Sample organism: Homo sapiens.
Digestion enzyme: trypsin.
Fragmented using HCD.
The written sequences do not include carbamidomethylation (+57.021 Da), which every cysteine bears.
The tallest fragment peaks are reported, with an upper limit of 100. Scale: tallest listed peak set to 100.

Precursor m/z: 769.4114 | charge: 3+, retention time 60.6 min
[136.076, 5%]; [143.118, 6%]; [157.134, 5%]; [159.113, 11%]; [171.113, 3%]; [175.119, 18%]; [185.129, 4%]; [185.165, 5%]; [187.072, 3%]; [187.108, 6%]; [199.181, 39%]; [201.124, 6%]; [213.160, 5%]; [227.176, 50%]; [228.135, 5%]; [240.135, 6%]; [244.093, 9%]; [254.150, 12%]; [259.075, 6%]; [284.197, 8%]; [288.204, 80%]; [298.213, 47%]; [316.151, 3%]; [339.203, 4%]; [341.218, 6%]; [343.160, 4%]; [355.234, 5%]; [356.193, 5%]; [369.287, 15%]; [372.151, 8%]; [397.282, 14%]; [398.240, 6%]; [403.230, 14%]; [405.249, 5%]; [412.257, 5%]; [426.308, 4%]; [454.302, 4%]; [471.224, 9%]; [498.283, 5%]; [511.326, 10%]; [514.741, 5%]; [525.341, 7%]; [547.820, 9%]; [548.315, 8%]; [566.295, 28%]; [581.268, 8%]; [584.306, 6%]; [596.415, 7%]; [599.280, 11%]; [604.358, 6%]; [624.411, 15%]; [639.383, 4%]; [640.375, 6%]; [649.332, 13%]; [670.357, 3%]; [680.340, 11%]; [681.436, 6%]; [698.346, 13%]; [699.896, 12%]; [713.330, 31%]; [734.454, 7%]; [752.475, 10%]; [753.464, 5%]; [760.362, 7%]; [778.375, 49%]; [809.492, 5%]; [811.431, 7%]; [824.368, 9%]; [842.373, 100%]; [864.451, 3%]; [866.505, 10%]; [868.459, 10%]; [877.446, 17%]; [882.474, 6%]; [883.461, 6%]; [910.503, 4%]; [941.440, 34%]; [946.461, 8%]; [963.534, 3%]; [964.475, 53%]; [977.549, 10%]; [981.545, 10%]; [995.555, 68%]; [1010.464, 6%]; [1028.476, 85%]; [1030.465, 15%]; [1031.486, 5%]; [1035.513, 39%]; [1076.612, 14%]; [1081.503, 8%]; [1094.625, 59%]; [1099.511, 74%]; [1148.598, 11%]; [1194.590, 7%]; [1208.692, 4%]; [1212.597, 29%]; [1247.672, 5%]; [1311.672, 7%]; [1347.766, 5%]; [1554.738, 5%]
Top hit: LLAVGGLGAGGEVLASVEM[+15.9949]YDLR [99%]
Modifications: oxidation on M19; Theoretical neutral mass: 2305.1988 Da; Precursor mass error: +5.9 ppm; Matched intensity: 83%; Backbone bonds with an ion: 21 of 22; Protein's organism: Homo sapiens; Residues the ladder does not order: none
Marked peaks:
Imm-Y 136.076
internal-AV-CO 143.118
internal-LA-CO 157.134
internal-SV-CO 159.113
internal-AV 171.113
y1 175.119
internal-LA 185.129
internal-VL-CO 185.165
internal-GE 187.072
internal-SV 187.108
a2 199.181
internal-VL 213.160
b2 227.176
internal-AVG 228.135
internal-GGE 244.093
internal-LAV 284.197
y2 288.204
b3 298.213
internal-SVE 316.151
internal-LAVG 341.218
internal-GGEV 343.160
a4 369.287
b4 397.282
y3 403.230
a5 426.308
b5 454.302
y7^2 471.224
b6 511.326
y8^2 514.741
y4 566.295
a7 596.415
b7 624.411
y5-CH4SO 649.332
b8 681.436
y5 713.330
b9-H2O 734.454
b9 752.475
y6-CH4SO 778.375
b10 809.492
y6-H2O 824.368
y6 842.373
b11 866.505
y7-CH4SO 877.446
y7 941.440
y19-H2O^2 946.461
y8-CH4SO 964.475
b12-H2O 977.549
b12 995.555
y8-H2O 1010.464
y8 1028.476
y9-CH4SO 1035.513
b13-H2O 1076.612
y9-H2O 1081.503
b13 1094.625
y9 1099.511
y10-CH4SO 1148.598
y10-H2O 1194.590
y10 1212.597
y11-CH4SO 1247.672
y11 1311.672
b16-H2O 1347.766
y14 1554.738